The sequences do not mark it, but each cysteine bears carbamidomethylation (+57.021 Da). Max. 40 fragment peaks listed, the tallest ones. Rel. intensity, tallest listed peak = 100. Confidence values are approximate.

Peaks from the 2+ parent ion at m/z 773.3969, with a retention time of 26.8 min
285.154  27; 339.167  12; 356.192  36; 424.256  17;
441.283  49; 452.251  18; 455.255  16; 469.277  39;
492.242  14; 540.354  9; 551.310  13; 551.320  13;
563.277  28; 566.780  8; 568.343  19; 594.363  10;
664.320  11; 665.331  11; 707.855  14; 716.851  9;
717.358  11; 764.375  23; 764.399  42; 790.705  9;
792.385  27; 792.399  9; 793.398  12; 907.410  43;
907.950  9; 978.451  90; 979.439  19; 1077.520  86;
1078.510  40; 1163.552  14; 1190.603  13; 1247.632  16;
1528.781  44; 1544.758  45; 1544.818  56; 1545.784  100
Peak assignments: y4 = 492.242 | y5 +A = 563.277 | y6 +T = 664.320 | y7 +Q = 792.385 | y8 +D = 907.410 | y9 +A = 978.451 | y10 +V = 1077.520 | y11 +I = 1190.603 | y12 +G = 1247.632 | y14++ +AN = 716.851 | b4 = 356.192 | b5 +I = 469.277 | b6 +V = 568.343 | y14-H2O++ = 707.855 | b4-NH3 = 339.167 | b5-NH3 = 452.251 | b6-NH3 = 551.320 | a5 = 441.283 | a6 = 540.354 | prec-H2O++ = 764.399 | prec = 1545.784 | internal NGI = 285.154 | y14++ isotope = 717.358
Candidate: IANGIVADQTASTER
Est. probability: 99%
PTMs: none
Elemental formula: C63H108N20O25
Error: -0.1 ppm
Matched intensity: 67%
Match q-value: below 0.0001
Order taken from the database: A2-N3, S12-R15

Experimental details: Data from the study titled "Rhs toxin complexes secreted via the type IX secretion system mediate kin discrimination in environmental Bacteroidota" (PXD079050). Taxonomy: Chryseobacterium nematophagum. Sample conditions: material: culture supernatant (secreted proteins); genotype: wild type; time: overnight culture; extract: TCA precipitation. Proteolysis: trypsin. The experiment used timsTOF HT as its mass spectrometer.